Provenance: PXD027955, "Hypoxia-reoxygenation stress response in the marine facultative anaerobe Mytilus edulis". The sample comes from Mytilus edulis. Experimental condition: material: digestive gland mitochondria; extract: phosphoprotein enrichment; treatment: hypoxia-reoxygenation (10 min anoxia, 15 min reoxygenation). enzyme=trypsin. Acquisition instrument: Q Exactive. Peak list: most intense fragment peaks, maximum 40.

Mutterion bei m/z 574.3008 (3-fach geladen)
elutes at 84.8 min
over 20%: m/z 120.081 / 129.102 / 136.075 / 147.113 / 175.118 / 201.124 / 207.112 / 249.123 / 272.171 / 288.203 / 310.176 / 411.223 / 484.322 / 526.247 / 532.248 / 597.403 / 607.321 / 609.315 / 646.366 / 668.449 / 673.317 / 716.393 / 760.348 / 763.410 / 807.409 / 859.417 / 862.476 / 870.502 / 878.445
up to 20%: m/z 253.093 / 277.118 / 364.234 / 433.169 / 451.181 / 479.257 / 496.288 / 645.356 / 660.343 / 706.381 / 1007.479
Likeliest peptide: LLHDQVGVVSFDTYK
Conf.: 99%
Mods: none | Chemical formula: C79H121N19O24 | Precursor mass error: -1.5 ppm | Matched intensity: 53% | Bond coverage: 12 of 14 | Residues the ladder does not order: L1-H3
Fragment matches: 147.113 = y1 | 310.176 = y2 | 411.223 = y3 | 526.247 = y4 | 673.317 = y5 | 760.348 = y6 | 859.417 = y7 | 364.234 = b3 | 479.257 = b4 | 607.321 = b5 | 706.381 = b6 | 763.410 = b7 | 862.476 = b8 | 129.102 = y1-H2O | 253.093 = internal HD | 451.181 = internal SFDT | 120.081 = imm(F) | 136.075 = imm(Y)